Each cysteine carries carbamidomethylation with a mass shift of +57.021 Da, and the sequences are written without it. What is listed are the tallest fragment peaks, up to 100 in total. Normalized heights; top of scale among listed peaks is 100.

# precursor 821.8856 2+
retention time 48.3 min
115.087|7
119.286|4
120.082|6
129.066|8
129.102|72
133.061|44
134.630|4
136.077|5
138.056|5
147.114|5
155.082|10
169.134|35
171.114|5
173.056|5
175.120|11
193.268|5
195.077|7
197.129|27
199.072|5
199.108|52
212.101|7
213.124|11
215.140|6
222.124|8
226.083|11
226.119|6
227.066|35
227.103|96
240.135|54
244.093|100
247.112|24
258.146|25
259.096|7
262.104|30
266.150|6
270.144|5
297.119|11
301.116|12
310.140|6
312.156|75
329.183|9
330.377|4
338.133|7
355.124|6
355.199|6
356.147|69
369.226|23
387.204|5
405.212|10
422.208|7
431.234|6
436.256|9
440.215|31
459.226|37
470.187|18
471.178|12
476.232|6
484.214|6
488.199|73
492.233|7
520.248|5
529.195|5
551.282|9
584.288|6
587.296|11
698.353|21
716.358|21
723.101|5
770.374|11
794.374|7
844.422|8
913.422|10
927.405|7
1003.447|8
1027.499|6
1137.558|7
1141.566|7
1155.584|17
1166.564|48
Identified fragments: 133.061 [y1], 262.104 [y2], 488.199 [y4], 927.405 [y8], 258.146 [b2], 355.199 [b3], 716.358 [b6], 1027.499 [b9], 1155.584 [b10], 244.093 [y2-H2O], 470.187 [y4-H2O], 471.178 [y4-NH3], 240.135 [b2-H2O], 436.256 [b4-H2O], 551.282 [b5-H2O], 698.353 [b6-H2O], 1137.558 [b10-H2O], 312.156 [int. PVD], 338.133 [int. PEE-H2O], 356.147 [int. PEE], 440.215 [int. PVDQ], 459.226 [int. PVDF], 120.082 [imm F]
Plausible peptides:
#1 EKPVDFPVDQPEEN	secure
Mods: none
Calculated mass: 1641.7522 Da
Precursor error: +2.7 ppm
From protein: DBIRD complex subunit ZNF326 (ZNF326, A0ABI7Z316)
Precursor neutral mass: 1641.757 Da

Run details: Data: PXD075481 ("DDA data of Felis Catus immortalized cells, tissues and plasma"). The analysed material came from Felis catus. Sample details: material: brain tissue; health: healthy. The protease used was trypsin. Acquisition: HCD on Q Exactive HF.